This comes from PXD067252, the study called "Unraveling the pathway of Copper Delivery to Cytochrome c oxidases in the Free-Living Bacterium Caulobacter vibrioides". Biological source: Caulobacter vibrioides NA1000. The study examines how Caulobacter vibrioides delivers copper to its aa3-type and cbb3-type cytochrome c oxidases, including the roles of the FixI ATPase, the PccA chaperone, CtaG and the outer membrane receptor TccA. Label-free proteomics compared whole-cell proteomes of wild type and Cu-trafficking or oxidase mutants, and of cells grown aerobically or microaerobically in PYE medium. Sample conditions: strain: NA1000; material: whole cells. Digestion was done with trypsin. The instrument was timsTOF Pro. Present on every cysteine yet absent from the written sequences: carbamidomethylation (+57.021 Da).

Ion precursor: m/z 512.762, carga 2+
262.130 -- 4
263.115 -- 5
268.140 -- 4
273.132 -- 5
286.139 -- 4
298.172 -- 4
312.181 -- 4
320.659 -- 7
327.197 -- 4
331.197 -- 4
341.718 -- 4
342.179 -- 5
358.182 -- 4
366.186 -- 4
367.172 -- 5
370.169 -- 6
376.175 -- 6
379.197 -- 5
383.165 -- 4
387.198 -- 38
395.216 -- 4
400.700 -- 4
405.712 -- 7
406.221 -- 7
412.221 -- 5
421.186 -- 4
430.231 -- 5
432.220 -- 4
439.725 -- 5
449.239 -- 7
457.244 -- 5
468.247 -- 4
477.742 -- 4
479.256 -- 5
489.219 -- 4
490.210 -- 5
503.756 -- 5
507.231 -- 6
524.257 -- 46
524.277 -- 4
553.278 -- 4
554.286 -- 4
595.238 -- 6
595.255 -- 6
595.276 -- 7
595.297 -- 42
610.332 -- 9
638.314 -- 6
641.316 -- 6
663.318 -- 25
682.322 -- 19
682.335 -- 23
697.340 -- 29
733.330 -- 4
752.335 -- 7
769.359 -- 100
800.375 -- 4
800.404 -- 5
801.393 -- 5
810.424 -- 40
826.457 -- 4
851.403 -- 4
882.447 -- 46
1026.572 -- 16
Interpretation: AALSSAHPDR (confidence 99%)
Modifications: none
Share of listed intensity explained: 52%
Cleavages seen: 6 of 9
Ions assigned: 370.169 = y3-NH3 | 376.175 = y7-H2O++ | 383.165 = int(SSAH) | 387.198 = y3 | 412.221 = b5-H2O | 421.186 = int(AHPD) | 430.231 = b5 | 468.247 = y9-H2O++ | 503.756 = precursor-H2O++ | 507.231 = y4-NH3 | 524.257 = y4 | 595.297 = y5 | 610.332 = a7 | 638.314 = b7 | 682.322 = y6 | 752.335 = y7-NH3 | 769.359 = y7 | 882.447 = y8